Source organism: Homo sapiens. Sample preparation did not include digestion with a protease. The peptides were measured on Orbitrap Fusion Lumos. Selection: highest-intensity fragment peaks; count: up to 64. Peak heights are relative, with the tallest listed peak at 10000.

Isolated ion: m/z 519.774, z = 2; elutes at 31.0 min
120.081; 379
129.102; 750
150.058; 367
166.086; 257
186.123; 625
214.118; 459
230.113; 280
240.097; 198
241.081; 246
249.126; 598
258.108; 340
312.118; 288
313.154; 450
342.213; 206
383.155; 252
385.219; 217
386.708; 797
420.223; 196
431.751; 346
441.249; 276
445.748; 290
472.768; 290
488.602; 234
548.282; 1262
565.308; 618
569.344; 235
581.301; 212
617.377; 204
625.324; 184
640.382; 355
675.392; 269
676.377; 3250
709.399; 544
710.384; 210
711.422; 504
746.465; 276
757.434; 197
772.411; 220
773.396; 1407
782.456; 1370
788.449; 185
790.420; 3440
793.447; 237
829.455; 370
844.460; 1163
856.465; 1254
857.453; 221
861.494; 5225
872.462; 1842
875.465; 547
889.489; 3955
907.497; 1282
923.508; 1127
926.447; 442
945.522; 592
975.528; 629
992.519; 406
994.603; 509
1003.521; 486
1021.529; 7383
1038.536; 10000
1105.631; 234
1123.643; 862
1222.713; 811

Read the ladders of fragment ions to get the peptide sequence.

The precursor sits at m/z 519.774 with charge 2+, so the neutral mass is 1037.533 Da.

Start at 19.018 (water plus a proton) and follow the y series from the C-terminus:
y1 150.058: +131.040 = M
y2 249.126: +99.068 = V
y ion 923.508: +674.382 = a stretch that the mass alone does not identify
Delta mass, final y ion to intact peptide (MH+): 115.03 = D

Stepping through the b ions from the N-terminus, beginning from a proton (1.007):
b ion 385.219: +384.212 = a stretch that the mass alone does not identify
b ion 548.282: +163.063 = Y
b ion 676.377: +128.095 = K
b ion 790.420: +114.043 = N
b ion 889.489: +99.069 = V
Spacing between the final b ion and MH+ minus water: 131.04 = M

Across the two ladders, b 385.219 to the complement of y 923.508: 269.18 = a mass that would fit L/I + R

That gives D(269.18 Da)YKNVM; these steps do not settle the rest.

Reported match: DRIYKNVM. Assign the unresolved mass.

- RI: calculated 269.185, observed 269.18
Its calculated mass is 1037.533 Da, and the precursor gives 1037.533.

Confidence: 0.99
Ions assigned:
precursor: 1038.536
a7: 861.494
b7: 889.489
b6: 790.420
b5: 676.377
b7-NH3: 872.462
b6-NH3: 773.396
b4: 548.282
y7: 923.508
b6-H2O^2: 386.708
y2: 249.126
y1: 150.058
b6-H2O: 772.411
b3: 385.219
KNV internal: 342.213